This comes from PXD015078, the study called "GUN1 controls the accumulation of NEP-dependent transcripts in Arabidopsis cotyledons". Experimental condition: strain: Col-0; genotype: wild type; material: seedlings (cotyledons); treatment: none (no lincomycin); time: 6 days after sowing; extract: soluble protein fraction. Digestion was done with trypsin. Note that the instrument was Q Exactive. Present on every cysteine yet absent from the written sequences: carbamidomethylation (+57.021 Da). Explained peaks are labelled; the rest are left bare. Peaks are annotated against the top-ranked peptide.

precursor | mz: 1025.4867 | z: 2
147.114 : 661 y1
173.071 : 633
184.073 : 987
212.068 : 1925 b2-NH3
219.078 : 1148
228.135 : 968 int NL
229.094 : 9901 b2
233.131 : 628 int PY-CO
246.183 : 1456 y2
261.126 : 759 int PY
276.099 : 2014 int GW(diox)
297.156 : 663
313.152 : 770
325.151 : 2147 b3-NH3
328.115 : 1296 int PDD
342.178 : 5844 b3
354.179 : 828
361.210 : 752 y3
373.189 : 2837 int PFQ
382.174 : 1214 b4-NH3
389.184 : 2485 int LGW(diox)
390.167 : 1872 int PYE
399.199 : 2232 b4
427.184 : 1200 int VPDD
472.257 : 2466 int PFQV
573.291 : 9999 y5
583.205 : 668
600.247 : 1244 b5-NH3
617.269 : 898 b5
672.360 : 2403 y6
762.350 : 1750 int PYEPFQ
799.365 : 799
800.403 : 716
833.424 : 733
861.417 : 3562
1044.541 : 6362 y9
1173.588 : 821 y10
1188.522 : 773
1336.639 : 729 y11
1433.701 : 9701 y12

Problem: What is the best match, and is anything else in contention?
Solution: NNLGW(diox)PYEPFQVPDDVK (prob. 90%)

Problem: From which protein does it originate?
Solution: Transketolase-1, chloroplastic (TKL-1, Q8RWV0), residues 354 to 370 (other genes whose proteins hold it: 1).